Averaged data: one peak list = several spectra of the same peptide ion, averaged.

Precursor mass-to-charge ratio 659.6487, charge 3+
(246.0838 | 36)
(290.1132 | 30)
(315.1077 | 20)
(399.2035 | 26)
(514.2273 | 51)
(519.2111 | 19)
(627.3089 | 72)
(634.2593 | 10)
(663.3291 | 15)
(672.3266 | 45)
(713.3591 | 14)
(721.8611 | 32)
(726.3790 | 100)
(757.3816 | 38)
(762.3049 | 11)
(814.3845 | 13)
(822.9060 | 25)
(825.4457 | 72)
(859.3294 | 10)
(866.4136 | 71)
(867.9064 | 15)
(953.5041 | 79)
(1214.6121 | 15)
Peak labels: 399.2035 is y3, 514.2273 is y4, 627.3089 is y5, 726.3790 is y6, 825.4457 is y7, 953.5041 is y8, 1214.6121 is y10, 672.3266 is y11++, 721.8611 is y12++, 757.3816 is y13++, 822.9060 is y14++, 866.4136 is y15++, 246.0838 is b2, 634.2593 is b6, 663.3291 is y11-H2O++, 713.3591 is y12-NH3++, 814.3845 is y14-NH3++, 315.1077 is b3-H2O, 859.3294 is b8-H2O, 290.1132 is int. SMA, 519.2111 is int. ENFQ
Proposed sequence: NMSMAVENFQVVLDSHR
Confidence: 99%
Modifications: none
Share of listed intensity explained: 97%

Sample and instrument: This sample is of Zea mays origin. Peptides were fragmented with CID.